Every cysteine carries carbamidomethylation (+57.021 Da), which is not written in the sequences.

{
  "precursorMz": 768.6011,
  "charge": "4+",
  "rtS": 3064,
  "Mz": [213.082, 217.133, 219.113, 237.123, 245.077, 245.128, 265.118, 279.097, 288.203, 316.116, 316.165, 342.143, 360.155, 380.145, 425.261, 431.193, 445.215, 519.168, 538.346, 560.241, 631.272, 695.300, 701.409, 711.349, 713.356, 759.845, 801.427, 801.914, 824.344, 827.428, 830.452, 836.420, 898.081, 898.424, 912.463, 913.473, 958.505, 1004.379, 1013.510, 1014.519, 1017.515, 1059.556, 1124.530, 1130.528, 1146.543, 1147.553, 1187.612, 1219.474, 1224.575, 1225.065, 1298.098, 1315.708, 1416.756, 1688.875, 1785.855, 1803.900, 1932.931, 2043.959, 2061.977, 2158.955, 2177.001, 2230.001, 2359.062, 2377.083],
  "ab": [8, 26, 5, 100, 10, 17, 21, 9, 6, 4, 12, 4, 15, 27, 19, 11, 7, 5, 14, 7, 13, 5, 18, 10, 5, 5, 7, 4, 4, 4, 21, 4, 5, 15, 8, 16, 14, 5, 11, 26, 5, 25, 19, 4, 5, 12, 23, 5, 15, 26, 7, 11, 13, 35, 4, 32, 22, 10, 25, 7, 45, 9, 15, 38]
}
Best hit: TYDPFAEADEEDSGQTKQTQEYIHIR
Confidence: very high, 99%
PTMs: none
Formula: C132H195N35O50
Backbone bonds with an ion: 22 of 25
From protein: SUI1 domain-containing protein (SMACR_05425, A0A8S8ZEB6)
Taxon: Sordaria macrospora
Measured neutral mass: 3070.375 Da
Order not shown by the fragments: T1-Y2, G14-Q15, I25-R26
Interpreted peaks: 217.13: internal-PF-CO | 219.11: internal-FA | 237.12: a2 | 245.08: internal-DE | 245.13: internal-PF | 265.12: b2 | 279.10: internal-YD | 288.20: y2 | 316.17: internal-PFA | 360.16: internal-DPF | 380.15: b3 | 425.26: y3 | 431.19: internal-DPFA | 538.35: y4 | 631.27: internal-PFAEAD | 695.30: b6 | 701.41: y5 | 801.43: y13++ | 824.34: b7 | 830.45: y6 | 836.42: y14-NH3++ | 898.08: y23+++ | 958.51: y7 | 1059.56: y8 | 1124.53: y19++ | 1187.61: y9 | 1224.58: y21++ | 1298.10: y22++ | 1315.71: y10 | 1416.76: y11 | 1688.88: y14 | 1803.90: y15 | 1932.93: y16 | 2043.96: y17-H2O | 2061.98: y17 | 2177.00: y18 | 2230.00: y19-H2O | 2359.06: y20-H2O | 2377.08: y20

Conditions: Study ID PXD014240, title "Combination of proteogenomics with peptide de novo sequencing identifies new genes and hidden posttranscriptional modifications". This sample is of Sordaria macrospora origin. Recorded for this sample: strain: R19027 (wild type); genotype: wild type; genome: PRJNA391581; material: mycelium; time: 7 days; medium: BMM liquid medium; method: trypsin digestion, pH 8. Proteins were subjected to digestion with trypsin.